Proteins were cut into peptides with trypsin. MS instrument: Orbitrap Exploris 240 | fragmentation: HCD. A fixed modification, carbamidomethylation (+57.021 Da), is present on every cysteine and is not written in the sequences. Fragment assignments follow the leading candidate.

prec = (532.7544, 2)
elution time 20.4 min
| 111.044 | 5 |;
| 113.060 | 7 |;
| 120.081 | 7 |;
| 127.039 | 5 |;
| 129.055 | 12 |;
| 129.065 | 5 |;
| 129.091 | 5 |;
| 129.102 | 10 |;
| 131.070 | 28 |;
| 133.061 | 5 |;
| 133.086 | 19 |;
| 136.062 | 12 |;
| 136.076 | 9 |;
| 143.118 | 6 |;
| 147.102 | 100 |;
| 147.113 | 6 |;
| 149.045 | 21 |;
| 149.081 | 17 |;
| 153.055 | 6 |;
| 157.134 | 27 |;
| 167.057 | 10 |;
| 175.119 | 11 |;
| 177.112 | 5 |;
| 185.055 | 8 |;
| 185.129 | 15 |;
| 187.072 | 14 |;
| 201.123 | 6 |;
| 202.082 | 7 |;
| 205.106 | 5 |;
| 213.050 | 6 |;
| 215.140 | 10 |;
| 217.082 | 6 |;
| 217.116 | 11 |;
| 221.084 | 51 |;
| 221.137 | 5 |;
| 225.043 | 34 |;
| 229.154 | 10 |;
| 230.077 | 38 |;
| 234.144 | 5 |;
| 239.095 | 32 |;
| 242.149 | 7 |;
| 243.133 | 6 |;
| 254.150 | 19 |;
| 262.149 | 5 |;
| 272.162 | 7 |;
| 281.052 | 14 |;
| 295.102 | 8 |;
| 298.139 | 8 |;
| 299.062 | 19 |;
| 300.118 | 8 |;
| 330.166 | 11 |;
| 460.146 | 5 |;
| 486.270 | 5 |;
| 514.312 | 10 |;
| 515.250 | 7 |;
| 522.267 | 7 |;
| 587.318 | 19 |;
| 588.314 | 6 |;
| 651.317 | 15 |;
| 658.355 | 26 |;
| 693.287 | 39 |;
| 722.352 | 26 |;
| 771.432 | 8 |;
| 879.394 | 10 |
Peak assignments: y1 +R (175.119), y2 +S (262.149), y4 +M(ox)I (522.267), y5 +E (651.317), y6 +A (722.352), b2 +DN (230.077), y5-CH4SO (587.318), y6-CH4SO (658.355), y7-CH4SO (771.432), b2-NH3 (213.050), a2 (202.082)
Match: DNLAEM(ox)ISR
Probability correct: 0.90
Mods: oxidation on M6
Elemental formula: C42H73N13O17S
Error: -2.4 ppm
Bonds covered: 6 of 8
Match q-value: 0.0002
Neutral mass: 1063.494 Da
Residues the ladder does not order: D1-N2, M6-I7